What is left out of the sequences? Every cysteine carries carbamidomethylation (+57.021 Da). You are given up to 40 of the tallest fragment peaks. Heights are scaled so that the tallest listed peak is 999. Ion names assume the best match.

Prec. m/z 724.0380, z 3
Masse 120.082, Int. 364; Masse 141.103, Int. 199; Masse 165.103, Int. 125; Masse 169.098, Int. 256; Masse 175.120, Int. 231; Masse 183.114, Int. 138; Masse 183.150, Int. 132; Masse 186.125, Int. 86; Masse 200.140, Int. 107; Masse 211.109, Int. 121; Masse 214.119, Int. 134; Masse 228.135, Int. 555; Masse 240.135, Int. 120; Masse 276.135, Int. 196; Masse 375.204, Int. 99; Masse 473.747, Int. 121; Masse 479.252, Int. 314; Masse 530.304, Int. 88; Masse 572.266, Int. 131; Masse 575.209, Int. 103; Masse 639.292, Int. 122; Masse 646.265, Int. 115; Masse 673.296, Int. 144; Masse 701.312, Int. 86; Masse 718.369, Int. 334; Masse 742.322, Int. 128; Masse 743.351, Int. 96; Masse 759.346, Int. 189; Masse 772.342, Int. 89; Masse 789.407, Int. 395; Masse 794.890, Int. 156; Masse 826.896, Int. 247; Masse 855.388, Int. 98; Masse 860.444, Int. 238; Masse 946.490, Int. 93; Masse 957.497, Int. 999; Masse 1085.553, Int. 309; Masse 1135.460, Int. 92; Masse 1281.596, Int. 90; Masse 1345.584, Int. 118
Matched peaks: int AP-28 (141.103), int AP (169.098), y1 (175.120), int NV-28 (186.125), int NV (214.119), int APA (240.135), y10^2 (479.252), y5 (530.304), b6 (646.265), y7 (718.369), b7-17 (742.322), b7 (759.346), y8 (789.407), y9 (860.444), y10 (957.497), b10 (1085.553)
Suggested sequence: SNCNVAIINVGAPAAGMNAAVR (fairly high)
Mods: only the fixed ones
Chemical formula: C89H152N30O29S2
Precursor mass error: +6.4 ppm
Matched intensity: 53%
Cleavages seen: 9 of 21
Source protein: ATP-dependent 6-phosphofructokinase, platelet type (Pfkp, P47860)
Residues: 409-430
Measured neutral mass: 2169.092 Da
Stretches of unproven order: S1-A6, I8-V10, G11-A12, G16-M17, N18-V21
Probably mixed in: INFQTPGM[Oxidation]LSHPPIPITDM[Oxidation]AEHMER (4+, m/z 724.35): b2 (228.135), b3 (375.204), y4 (572.266), y6 (772.342), y9 (1135.460), y11 (1345.584)

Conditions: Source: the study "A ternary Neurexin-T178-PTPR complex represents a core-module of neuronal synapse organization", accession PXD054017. Organisms in this study: Mus musculus and Rattus norvegicus. The digesting enzyme was trypsin. The fragments were produced by HCD.